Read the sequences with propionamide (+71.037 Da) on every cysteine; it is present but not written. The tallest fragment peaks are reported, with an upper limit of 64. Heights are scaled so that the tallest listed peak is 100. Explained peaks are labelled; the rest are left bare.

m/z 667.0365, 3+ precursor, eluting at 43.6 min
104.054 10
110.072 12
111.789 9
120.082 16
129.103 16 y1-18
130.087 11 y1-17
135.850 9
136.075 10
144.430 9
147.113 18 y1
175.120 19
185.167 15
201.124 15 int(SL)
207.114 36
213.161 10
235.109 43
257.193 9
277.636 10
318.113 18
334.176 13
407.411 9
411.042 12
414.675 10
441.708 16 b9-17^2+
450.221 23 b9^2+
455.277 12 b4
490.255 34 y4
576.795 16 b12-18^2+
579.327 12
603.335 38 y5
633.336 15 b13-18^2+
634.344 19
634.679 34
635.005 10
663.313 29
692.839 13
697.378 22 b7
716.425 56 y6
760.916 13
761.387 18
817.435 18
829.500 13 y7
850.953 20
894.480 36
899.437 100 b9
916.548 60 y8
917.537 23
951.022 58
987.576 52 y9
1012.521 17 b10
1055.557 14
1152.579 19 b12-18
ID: GRQINGASDLASLLLDEVK (0.99)
PTMs: none | Monoisotopic mass: 1998.0746 Da | Error: +6.5 ppm | Intensity explained: 48% | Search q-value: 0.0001 | From protein: Aminotransferase (SAMN02745219_00479, A0A1M6BQT0) | Position in protein: 338-356

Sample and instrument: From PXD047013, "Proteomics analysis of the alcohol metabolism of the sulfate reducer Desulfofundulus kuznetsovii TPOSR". Species: Desulfofundulus sp. TPOSR. Conditions of this sample: strain: TPOSR (DSM 110707); genome: GCF_011393055.1; material: cells; treatment: lactate (20 mM) as electron donor; time: mid-exponential phase. Digestion enzyme: trypsin. How were the spectra acquired? On Orbitrap Exploris 480, using HCD.